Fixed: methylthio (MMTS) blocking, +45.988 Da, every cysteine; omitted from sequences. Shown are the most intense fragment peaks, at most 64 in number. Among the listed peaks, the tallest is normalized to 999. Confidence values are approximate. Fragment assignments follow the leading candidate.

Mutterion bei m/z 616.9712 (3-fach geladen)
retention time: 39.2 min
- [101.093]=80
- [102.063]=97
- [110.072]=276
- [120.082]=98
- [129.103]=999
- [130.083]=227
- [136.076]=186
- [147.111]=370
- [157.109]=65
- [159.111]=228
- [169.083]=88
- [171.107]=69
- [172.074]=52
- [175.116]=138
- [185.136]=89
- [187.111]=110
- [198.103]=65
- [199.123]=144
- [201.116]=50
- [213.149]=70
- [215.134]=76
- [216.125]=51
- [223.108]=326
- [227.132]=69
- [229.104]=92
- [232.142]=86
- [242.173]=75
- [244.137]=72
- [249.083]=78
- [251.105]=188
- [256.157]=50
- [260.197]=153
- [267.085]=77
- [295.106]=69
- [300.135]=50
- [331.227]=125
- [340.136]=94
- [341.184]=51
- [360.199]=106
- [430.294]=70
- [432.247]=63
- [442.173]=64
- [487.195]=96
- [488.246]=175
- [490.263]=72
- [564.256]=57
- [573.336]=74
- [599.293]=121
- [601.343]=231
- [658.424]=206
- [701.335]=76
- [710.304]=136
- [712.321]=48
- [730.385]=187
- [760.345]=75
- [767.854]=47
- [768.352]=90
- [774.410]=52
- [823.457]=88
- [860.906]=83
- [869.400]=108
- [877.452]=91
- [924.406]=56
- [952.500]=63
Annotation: 147.11 = y1 +K, 260.20 = y2 +L, 823.46 = y7, 952.50 = y8 +E, 767.85 = y13++, 860.91 = y15++ +SV, 760.35 = b7, 564.26 = b10++ +HET, 710.30 = b12++ +YE, 129.10 = y1-H2O, 110.07 = H immonium, 136.08 = Y immonium
Proposed peptide: KSVSEDNHETYEVALK
Confidence: firm, 99%
Modifications: none
Chemical formula: C79H125N21O30
Precursor mass error: +0.9 ppm
Share of listed intensity explained: 32%
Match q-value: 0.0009
Residues whose order the peaks leave open: S2-V3, S4-N7, Y11-E12, V13-A14

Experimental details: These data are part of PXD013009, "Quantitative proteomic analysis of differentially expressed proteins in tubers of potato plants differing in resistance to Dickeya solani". Source species: Solanum tuberosum. Recorded for this sample: material: tuber tissue. Proteins were cut into peptides with trypsin. Acquired on Q Exactive.